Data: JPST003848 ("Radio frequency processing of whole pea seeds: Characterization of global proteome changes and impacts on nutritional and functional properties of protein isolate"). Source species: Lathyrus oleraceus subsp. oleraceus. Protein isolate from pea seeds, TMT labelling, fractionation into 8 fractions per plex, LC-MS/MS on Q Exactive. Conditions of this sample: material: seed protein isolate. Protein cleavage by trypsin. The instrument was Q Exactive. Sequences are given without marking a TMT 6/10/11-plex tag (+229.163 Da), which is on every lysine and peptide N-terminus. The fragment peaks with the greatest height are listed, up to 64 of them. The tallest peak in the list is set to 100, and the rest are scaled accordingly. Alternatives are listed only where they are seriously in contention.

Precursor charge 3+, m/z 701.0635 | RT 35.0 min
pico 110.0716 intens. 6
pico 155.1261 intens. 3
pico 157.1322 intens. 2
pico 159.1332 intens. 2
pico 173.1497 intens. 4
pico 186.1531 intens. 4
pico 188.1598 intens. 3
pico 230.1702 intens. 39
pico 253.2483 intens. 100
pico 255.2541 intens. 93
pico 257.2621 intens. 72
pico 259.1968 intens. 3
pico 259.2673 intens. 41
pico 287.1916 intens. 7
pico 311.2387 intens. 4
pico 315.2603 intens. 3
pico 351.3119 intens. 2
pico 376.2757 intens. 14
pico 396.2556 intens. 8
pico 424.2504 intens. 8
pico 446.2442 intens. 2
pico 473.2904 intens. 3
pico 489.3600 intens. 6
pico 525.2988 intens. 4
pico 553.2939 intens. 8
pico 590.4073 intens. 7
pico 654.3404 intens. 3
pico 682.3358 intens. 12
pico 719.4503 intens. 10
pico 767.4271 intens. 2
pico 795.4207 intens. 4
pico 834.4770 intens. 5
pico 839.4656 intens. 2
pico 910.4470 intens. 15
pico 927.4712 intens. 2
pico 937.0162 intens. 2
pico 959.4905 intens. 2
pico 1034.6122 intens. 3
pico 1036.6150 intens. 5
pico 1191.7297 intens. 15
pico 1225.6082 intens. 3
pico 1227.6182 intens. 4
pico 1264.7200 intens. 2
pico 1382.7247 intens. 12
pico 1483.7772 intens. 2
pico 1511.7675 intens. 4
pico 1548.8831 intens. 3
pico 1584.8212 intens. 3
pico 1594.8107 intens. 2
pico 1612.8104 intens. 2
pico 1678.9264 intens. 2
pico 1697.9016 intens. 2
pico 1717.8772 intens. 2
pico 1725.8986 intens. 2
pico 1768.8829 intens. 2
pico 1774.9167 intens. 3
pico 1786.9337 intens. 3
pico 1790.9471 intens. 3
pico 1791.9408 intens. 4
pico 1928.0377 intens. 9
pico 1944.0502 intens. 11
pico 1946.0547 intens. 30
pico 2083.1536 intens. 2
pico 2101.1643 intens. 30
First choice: GHEEIDKDETLK (prob. 99%)
Mods: only the fixed ones | Bonds covered: 11 of 11 | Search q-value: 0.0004
Marked peaks: 110.0716 H immonium | 230.1702 whole tag | 259.1968 a1 | 287.1916 b1 | 376.2757 y1 | 396.2556 a2 | 424.2504 b2 | 489.3600 y2 | 525.2988 a3 | 553.2939 b3 | 590.4073 y3 | 654.3404 a4 | 682.3358 b4 | 719.4503 y4 | 767.4271 a5 | 795.4207 b5 | 834.4770 y5 | 839.4656 y10(2+) | 910.4470 b6 | 1191.7297 y6 | 1382.7247 b8 | 1483.7772 a9 | 1511.7675 b9 | 1548.8831 y9 | 1584.8212 a10 | 1594.8107 b10-H2O | 1612.8104 b10 | 1697.9016 a11 | 1725.8986 b11 | 2101.1643 p